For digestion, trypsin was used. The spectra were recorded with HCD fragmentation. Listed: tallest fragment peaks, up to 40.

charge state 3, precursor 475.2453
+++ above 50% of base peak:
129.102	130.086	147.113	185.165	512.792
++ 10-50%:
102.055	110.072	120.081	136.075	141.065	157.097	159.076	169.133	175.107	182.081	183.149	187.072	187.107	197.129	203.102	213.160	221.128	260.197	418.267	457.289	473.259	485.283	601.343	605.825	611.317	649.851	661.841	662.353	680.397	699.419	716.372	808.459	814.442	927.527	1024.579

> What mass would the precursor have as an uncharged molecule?
By the relation M = (m/z − 1.00728) × 3, M is 1422.714 Da.

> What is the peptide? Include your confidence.
TTFEHQYVSAIK - 99%

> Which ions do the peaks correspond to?
102.055,imm. E
110.072,imm. H
120.081,imm. F
129.102,y1-H2O
130.086,y1-NH3
136.075,imm. Y
141.065,internal SA-H2O
147.113,y1
159.076,internal SA
175.107,a2
187.107,internal VS
203.102,b2
260.197,y2
418.267,y4
473.259,y8 2+
611.317,y10 2+
661.841,y11 2+
680.397,y6
808.459,y7